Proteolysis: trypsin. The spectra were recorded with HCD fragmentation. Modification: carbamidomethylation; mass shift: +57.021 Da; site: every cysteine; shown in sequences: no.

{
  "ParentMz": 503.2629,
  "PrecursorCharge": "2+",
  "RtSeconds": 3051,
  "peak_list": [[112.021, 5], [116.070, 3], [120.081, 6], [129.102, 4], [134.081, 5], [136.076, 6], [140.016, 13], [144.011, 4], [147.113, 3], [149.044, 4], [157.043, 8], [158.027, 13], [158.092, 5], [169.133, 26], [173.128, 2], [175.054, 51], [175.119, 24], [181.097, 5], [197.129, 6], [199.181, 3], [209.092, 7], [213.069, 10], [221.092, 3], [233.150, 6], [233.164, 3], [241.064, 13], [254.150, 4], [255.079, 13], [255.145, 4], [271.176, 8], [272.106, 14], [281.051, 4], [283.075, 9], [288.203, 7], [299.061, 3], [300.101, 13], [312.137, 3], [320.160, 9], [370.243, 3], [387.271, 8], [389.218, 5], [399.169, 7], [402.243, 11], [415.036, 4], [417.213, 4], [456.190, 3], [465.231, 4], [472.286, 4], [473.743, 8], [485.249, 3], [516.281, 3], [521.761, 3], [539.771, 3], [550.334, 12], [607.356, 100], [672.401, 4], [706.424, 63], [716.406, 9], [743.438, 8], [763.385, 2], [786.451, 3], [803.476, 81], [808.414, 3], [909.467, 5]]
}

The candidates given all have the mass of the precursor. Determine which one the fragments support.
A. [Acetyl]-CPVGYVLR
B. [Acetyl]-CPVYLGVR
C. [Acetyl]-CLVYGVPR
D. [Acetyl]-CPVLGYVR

Result: A, [Acetyl]-CPVGYVLR.

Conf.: 0.99
Interpreted peaks: 607.36 (y5), 803.48 (y7), 706.42 (y6), 175.05 (a1), 169.13 (PV-CO internal), 175.12 (y1), 272.11 (a2), 300.10 (b2), 550.33 (y4), 402.24 (y7++), 320.16 (VGY internal), 271.18 (y2-NH3), 387.27 (y3), 288.20 (y2), 399.17 (b3), 136.08 (imm. Y), 197.13 (PV internal), 158.09 (y1-NH3), 417.21 (PVGY internal), 254.15 (PVG internal), 786.45 (y7-NH3), 456.19 (b4), 370.24 (y3-NH3), 221.09 (GY internal), 516.28 (PVGYV internal)